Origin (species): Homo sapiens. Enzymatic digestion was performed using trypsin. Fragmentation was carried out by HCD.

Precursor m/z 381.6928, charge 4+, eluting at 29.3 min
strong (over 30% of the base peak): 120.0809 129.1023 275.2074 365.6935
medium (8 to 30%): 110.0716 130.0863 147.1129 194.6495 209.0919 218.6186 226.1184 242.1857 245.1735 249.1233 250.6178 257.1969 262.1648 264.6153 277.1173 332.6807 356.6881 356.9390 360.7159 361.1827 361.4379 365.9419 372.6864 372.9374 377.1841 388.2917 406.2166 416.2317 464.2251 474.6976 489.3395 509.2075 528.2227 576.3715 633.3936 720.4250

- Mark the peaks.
  110.0716 Imm-H | 120.0809 Imm-F | 129.1023 y1-18 | 130.0863 y1-17 | 147.1129 y1 | 194.6495 y3(2+) | 226.1184 b2-18 | 242.1857 int. LK | 245.1735 y4(2+) | 249.1233 int. FE-28 | 257.1969 y2-18 | 264.6153 b4(2+) | 275.2074 y2 | 277.1173 int. FE | 360.7159 y7(2+) | 365.6935 parent-64(4+) | 365.9419 parent-64(4+) isotope | 388.2917 y3 | 416.2317 y8-18(2+) | 464.2251 b4-64 | 474.6976 b8(2+) | 489.3395 y4 | 509.2075 b9-18(2+) | 528.2227 b4 | 576.3715 y5 | 633.3936 y6 | 720.4250 y7

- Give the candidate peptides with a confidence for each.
  DKM(ox)HFESGSTLKK
ID confidence: very strong

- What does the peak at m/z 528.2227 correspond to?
  m/z 528.2227 = b4; the first 4 residues (DKMH), charge 1+.

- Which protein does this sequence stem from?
  Ubiquitin carboxyl-terminal hydrolase isozyme L3 (UCHL3, P15374), residues 109 to 121.

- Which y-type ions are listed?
  y1, y2, y3, y4, y5, y6 and y7.

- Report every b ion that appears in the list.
  b4 and b8.